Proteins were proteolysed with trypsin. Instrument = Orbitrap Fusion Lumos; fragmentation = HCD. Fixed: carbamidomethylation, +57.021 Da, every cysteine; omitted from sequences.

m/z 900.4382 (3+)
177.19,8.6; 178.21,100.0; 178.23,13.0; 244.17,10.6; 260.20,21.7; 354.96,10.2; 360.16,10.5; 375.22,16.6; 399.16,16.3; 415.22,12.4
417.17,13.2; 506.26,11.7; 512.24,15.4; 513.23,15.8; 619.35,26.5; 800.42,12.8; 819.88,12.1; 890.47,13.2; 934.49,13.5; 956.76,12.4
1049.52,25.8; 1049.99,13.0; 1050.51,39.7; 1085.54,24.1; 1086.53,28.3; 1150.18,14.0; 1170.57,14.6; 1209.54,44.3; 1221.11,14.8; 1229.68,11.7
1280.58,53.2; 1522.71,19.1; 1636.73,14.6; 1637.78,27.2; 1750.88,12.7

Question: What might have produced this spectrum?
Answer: SGNTGIATTFINK(+114.04)ACDESVLMDLK
Conf.: 99%
Other candidates: none in contention

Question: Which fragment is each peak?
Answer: 260.20 y2, 375.22 y3, 506.26 y4, 619.35 y5, 934.49 y8, 1049.52 y9, 1209.54 y10, 1280.58 y11, 1522.71 y12, 1085.54 y18^2, 1170.57 y20^2, 1221.11 y21^2, 360.16 b4, 417.17 b5, 399.16 b5-H2O, 512.24 b6-H2O, 513.23 b6-NH3

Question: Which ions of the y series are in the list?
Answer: y2, y3, y4, y5, y8, y9, y10, y11, y12, y18, y20 and y21.

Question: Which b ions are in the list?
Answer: b4 and b5.